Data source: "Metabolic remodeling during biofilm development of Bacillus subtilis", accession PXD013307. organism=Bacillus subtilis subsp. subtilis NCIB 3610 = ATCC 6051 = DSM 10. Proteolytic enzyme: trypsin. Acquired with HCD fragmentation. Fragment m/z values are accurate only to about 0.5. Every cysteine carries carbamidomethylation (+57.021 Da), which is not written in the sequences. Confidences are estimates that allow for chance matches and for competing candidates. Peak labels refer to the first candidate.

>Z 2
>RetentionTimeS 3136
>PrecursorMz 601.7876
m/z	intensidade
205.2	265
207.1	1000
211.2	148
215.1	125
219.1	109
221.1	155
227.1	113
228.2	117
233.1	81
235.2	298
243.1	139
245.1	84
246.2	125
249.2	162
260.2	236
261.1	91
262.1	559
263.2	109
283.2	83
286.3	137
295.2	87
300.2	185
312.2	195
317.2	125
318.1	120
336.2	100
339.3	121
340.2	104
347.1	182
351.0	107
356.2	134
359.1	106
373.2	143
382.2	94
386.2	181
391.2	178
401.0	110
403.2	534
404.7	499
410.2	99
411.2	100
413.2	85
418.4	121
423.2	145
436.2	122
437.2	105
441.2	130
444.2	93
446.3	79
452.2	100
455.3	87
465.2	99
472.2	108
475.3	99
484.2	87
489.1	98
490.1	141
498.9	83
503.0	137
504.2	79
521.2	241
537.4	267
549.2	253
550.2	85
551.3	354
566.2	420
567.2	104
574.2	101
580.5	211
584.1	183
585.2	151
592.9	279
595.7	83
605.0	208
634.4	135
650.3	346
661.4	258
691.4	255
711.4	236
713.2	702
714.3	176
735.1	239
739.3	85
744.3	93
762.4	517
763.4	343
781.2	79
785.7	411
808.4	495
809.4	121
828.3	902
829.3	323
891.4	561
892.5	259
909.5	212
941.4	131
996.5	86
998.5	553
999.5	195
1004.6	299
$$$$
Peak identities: 403.2: y(3) +PMR, 566.2: y(4) +Y, 713.2: y(5) +F, 828.3: y(6) +D, 941.4: y(7) +L, 998.5: y(8) +G, 205.2: b(2) +GF, 262.1: b(3) +G, 490.1: b(5) +LD, 386.2: y(3)-NH3, 549.2: y(4)-NH3, 472.2: b(5)-H2O, 592.9: parent-H2O++, 550.2: y(4)-NH3 iso1, 567.2: y(4) iso1, 714.3: y(5) iso1, 829.3: y(6) iso1, 999.5: y(8) iso1
Candidate peptides:
1. GFGLDFYPMR, 99%
Mods: none | Calculated monoisotopic mass: 1201.5590 Da | Precursor mass error: +1.4 ppm | Observed mass: 1201.561 Da | Order not fixed by the main ion series: G1-F2, P8-R10